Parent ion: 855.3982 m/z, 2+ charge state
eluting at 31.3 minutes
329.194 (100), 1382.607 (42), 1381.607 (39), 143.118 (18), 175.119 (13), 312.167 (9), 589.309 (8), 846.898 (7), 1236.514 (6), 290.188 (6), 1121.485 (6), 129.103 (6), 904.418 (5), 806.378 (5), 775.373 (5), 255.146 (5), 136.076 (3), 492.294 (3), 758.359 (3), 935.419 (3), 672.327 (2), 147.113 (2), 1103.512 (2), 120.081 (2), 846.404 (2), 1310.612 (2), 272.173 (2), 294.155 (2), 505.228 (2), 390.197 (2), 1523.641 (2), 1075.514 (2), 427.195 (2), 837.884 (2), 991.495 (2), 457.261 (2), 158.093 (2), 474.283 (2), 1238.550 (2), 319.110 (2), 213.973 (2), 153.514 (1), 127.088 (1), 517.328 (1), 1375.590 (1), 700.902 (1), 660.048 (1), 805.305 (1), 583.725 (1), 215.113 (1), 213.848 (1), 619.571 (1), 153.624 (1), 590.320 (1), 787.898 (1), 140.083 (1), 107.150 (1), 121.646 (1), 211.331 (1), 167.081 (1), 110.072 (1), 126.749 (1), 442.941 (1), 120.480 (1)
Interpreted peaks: y1 +R 175.119 | y2 +P 272.173 | y3 +G 329.194 | y8 806.378 | y9 +E 935.419 | y11 +GE 1121.485 | y12 +D 1236.514 | b3 +(cam)-IFR 474.283 | b4 +D 589.309 | b6 +GE 775.373 | b7 +E 904.418 | b10 +AGA 1103.512 | b12 +YD 1381.607 | y1-17 158.093 | y2-17 255.146 | y3-17 312.167 | y4-17 427.195 | y13-17 1375.590 | b3-17 457.261 | a1 143.118 | a2 290.188 | a10 1075.514 | immonium F 120.081 | immonium Y 136.076 | b12 isotope 1382.607
Plausible peptides:
1. (cam)-IFRDGEEAGAYDGPR (70%)
2. anything else (30%)

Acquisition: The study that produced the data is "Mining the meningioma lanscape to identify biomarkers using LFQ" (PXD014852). The sample was taken from Homo sapiens. The sample: material: brain tumor tissue; clinical group: meningioma. The digest was prepared with trypsin. MS instrument: Q Exactive | fragmentation: HCD.